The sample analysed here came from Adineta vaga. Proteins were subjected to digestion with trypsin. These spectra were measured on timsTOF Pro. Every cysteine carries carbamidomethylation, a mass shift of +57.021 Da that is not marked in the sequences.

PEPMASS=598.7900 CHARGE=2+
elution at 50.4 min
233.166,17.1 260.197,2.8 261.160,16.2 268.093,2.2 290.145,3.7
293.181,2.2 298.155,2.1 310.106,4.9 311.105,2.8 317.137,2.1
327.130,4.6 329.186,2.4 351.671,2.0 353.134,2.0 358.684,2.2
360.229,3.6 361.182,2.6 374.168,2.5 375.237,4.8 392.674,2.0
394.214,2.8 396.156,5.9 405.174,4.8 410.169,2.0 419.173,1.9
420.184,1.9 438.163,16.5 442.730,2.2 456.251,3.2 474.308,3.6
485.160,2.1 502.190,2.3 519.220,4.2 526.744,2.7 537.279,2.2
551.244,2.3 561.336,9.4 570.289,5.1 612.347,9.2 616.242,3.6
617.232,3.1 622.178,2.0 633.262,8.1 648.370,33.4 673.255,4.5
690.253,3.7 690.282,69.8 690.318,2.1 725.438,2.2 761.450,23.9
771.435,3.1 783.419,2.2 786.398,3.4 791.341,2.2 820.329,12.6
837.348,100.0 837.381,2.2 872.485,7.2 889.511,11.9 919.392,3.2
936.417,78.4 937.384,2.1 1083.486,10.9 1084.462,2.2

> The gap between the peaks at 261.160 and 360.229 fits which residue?
The gap is 99.069, which matches valine (V), residue mass 99.068.

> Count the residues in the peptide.
Residue count: 10.

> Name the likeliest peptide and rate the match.
LFVFGNNDDR
ID confidence: very strong
Competing matches: none

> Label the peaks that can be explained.
233.166 [a2], 261.160 [b2], 290.145 [y2], 317.137 [y5^2], 360.229 [b3], 394.214 [int FVF], 405.174 [y3], 410.169 [y7-18^2], 419.173 [y7^2], 502.190 [y4-17], 519.220 [y4], 633.262 [y5], 673.255 [y6-17], 690.282 [y6], 820.329 [y7-17], 837.348 [y7], 919.392 [y8-17], 936.417 [y8], 1083.486 [y9]